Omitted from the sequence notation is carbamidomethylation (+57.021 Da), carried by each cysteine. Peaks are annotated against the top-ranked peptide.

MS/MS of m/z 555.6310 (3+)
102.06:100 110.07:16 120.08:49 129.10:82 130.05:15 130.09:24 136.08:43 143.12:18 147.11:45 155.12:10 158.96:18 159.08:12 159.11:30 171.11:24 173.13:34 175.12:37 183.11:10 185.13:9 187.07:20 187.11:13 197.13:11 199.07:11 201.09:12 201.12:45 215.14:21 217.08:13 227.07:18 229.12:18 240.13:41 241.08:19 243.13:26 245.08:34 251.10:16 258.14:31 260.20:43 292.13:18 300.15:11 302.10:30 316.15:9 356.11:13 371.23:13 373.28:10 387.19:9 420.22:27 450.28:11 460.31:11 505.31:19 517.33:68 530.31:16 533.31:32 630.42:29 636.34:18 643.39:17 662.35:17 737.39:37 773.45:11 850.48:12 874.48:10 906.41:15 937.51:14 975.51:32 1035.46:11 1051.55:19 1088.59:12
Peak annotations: y1 = 147.11 | y2 = 260.20 | y3 = 373.28 | y4 = 460.31 | y5 = 517.33 | y6 = 630.42 | y8 = 874.48 | b4 = 420.22 | b5 = 533.31 | b6 = 662.35 | b8 = 906.41 | b9 = 1035.46 | y1-H2O = 129.10 | y1-NH3 = 130.09 | y7-H2O(2+) = 371.23 | a5 = 505.31 | int LGS-H2O = 240.13 | int LGS = 258.14 | int SGF = 292.13 | int ELG = 300.15 | int ELGS = 387.19 | immonium E = 102.06 | immonium F = 120.08
Proposed sequence: KSGFIEEDELGSILK (near certain)
Calculated mass: 1663.8669 Da
Bonds covered: 11 of 14
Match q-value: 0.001
Protein: Parvalbumin alpha (Pvalb, P32848)
Location: 55-69
Neutral mass: 1663.871 Da
Cleavage: one end was not made by the enzyme
Order taken from the database: K1-F4

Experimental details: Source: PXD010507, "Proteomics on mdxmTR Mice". The sample analysed here came from Mus musculus. The sample: strain: mdxmTR; material: skeletal muscle. The proteins were cleaved with trypsin. Instrument of acquisition: Q Exactive.